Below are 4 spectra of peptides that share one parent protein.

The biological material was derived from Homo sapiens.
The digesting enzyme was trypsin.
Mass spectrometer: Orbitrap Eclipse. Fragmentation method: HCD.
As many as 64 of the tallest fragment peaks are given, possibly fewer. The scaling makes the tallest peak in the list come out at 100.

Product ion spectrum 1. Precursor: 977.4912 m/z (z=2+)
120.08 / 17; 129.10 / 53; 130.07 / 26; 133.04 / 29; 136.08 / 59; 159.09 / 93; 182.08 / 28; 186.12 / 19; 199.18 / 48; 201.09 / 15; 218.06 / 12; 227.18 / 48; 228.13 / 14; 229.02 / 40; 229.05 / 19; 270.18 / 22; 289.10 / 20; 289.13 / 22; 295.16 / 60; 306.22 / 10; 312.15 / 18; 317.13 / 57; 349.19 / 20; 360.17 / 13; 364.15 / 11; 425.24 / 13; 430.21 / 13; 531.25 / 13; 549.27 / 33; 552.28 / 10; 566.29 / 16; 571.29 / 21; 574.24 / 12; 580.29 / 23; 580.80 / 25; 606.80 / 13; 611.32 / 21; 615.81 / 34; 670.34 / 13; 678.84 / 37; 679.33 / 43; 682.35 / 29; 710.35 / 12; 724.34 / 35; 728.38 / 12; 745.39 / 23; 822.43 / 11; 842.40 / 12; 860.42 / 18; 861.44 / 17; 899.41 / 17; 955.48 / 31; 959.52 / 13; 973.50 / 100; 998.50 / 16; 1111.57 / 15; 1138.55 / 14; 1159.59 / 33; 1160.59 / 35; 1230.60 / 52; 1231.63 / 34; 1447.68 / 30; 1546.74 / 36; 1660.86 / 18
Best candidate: EAYGKPVDIWAC[Carbamidomethyl]GVILY (99%)
Peak annotations:
182.08: y1
295.16: y2
201.09: b2
364.15: b3
549.27: b5
745.39: b7
860.42: b8
973.50: b9
1159.59: b10
580.29: b10²⁺
615.81: b11²⁺
1447.68: b13
724.34: b13²⁺
1546.74: b14
531.25: b5-H2O
842.40: b8-H2O
955.48: b9-H2O
571.29: b10-H2O²⁺
606.80: b11-H2O²⁺
186.12: int(GK)
199.18: int(IL-CO)
218.06: int(C[Carbamidomethyl]G)
227.18: int(IL)
270.18: int(GVI)
289.10: int(AC[Carbamidomethyl]G)
312.15: int(PVD)
349.19: int(YGK)
425.24: int(PVDI)
430.21: int(C[Carbamidomethyl]GVI)
611.32: int(PVDIW)
133.04: immonium C(cam)
136.08: immonium Y
159.09: immonium W
580.80: b10²⁺ iso1
1160.59: b10 iso1

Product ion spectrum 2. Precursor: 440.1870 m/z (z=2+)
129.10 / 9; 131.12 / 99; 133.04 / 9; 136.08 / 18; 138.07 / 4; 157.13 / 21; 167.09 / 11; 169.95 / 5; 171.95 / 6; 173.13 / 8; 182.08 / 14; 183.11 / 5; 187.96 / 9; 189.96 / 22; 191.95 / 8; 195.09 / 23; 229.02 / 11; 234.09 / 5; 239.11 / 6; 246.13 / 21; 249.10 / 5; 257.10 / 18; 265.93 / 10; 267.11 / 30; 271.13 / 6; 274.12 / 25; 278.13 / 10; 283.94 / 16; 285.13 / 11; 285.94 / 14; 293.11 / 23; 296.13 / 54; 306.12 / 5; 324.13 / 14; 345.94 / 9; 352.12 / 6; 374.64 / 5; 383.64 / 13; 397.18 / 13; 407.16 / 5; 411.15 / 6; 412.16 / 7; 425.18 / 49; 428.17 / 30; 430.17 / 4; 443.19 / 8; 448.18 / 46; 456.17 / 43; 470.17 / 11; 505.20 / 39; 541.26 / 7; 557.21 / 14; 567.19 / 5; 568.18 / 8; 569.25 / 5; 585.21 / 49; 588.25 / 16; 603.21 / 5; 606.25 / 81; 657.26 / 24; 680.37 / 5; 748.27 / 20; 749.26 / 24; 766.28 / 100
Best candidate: LC[Carbamidomethyl]TGHEY (99%)
Peak annotations:
182.08: y1
448.18: y3
505.20: y4
606.25: y5
766.28: y6
383.64: y6²⁺
274.12: b2
569.25: b5
285.13: b5²⁺
293.11: y2-H2O
430.17: y3-H2O
588.25: y5-H2O
748.27: y6-H2O
374.64: y6-H2O²⁺
246.13: a2
541.26: a5
278.13: int(TGH-H2O)
296.13: int(TGH)
306.12: int(GHE-H2O)
324.13: int(GHE)
425.18: int(TGHE)
456.17: int(C[Carbamidomethyl]TGH)
133.04: immonium C(cam)
136.08: immonium Y

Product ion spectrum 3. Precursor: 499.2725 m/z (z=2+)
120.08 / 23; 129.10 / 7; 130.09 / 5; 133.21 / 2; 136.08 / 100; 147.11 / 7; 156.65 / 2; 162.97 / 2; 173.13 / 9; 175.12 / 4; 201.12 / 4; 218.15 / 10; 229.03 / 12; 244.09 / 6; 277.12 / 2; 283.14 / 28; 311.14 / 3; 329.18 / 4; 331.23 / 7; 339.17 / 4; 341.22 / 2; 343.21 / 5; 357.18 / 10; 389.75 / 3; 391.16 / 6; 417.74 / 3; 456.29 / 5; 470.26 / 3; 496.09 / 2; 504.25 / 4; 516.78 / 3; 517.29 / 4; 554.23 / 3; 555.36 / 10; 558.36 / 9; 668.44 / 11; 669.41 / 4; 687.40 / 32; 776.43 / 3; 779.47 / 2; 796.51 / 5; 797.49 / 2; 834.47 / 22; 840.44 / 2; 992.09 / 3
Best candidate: YFENLLAK (99%)
Peak annotations:
147.11: y1
218.15: y2
331.23: y3
558.36: y5
687.40: y6
834.47: y7
417.74: y7²⁺
311.14: b2
554.23: b4
129.10: y1-H2O
130.09: y1-NH3
201.12: y2-NH3
283.14: a2
244.09: int(EN)
277.12: int(FE)
339.17: int(ENL-H2O)
341.22: int(NLL)
357.18: int(ENL)
391.16: int(FEN)
470.26: int(ENLL)
504.25: int(FENL)
120.08: immonium F
136.08: immonium Y

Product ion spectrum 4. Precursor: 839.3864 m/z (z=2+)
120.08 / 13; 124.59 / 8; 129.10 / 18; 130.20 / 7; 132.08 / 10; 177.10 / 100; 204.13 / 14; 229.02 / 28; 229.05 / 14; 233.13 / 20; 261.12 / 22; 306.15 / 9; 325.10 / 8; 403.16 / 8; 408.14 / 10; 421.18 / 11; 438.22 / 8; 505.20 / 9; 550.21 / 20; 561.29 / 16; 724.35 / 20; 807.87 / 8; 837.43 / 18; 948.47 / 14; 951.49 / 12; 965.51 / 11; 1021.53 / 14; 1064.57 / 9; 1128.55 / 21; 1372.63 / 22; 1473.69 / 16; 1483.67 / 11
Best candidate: [Carbamidomethyl]-FTDEYQLYEDIGK (85%)
Peak annotations:
204.13: y2
561.29: y5
724.35: y6
837.43: y7
965.51: y8
1128.55: y9
1372.63: y11
1473.69: y12
306.15: b2
421.18: b3
550.21: b4
129.10: y1-H2O
948.47: y8-NH3
403.16: b3-H2O
177.10: a1
408.14: int(DEY)
120.08: immonium F

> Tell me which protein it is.
Calcium/calmodulin-dependent protein kinase type II subunit beta (CAMK2B, Q13554).

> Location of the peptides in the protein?
FTDEYQLYEDIGK (10-22), LCTGHEY (34-40), EAYGKPVDIWACGVILY (189-205), YFENLLAK (586-593).

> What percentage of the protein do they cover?
45 of 666 amino acid residues (7%).